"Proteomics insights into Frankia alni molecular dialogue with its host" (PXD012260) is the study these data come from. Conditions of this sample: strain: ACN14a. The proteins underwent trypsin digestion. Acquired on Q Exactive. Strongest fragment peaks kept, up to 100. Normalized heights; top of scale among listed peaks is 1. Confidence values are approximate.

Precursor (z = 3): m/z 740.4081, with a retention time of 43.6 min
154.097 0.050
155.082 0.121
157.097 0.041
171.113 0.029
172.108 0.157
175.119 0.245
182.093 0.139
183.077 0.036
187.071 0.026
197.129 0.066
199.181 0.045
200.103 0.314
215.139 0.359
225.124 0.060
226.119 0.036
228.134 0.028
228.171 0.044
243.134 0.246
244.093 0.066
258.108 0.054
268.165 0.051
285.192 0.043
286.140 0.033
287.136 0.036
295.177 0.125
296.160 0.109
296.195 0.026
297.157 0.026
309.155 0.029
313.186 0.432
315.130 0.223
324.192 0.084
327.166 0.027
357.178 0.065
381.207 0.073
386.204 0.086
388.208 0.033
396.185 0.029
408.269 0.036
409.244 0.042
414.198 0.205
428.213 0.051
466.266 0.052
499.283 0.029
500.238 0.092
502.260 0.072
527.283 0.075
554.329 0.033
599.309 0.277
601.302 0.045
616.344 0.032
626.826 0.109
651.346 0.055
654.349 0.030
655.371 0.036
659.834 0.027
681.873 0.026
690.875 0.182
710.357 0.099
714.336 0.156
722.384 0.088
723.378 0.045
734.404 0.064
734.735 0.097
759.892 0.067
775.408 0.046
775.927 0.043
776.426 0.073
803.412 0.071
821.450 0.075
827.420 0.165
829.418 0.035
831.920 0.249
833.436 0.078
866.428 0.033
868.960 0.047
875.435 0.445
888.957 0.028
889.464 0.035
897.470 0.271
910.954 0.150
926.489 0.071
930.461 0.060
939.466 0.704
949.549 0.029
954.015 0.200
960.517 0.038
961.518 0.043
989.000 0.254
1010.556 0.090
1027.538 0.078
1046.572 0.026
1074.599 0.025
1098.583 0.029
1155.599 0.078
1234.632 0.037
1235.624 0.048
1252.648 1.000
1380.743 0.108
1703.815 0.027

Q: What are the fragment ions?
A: y1 175.119, y4 500.238, y5 599.309, y6 714.336, y7 827.420, y8 926.489, y9 1027.538, y10 1098.583, y11 1155.599, y12 1252.648, y12 2+ 626.826, y13 1380.743, y13 2+ 690.875, y15 2+ 775.927, y16 2+ 833.436, y17 2+ 868.960, y18 2+ 897.470, y19 2+ 954.015, y20 2+ 1010.556, b2 200.103, b3 313.186, b6 554.329, y12-H2O 1234.632, y12-NH3 1235.624, y13-H2O 2+ 681.873, y18-NH3 2+ 888.957, b2-H2O 182.093, b2-NH3 183.077, b3-H2O 295.177, b3-NH3 296.160, b4-NH3 409.244, b5-NH3 466.266, b7-H2O 651.346, b8-H2O 722.384, b9-H2O 821.450, b10-H2O 949.549, a2 172.108, a3 285.192, precursor-H2O 3+ 734.404, precursor-NH3 3+ 734.735, int(PG) 155.082, int(VG) 157.097, int(IG) 171.113, int(AD) 187.071, int(PGA) 226.119, int(VK) 228.171, int(GAD) 244.093, int(ADA) 258.108, int(DAV) 286.140, int(GADA) 315.130, int(PGAT) 327.166, int(IGAD) 357.178, y15 2+ iso1 776.426, y18-NH3 2+ iso1 889.464

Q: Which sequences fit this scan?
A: QAIIGADAVKPGATVIDVGMHR 90%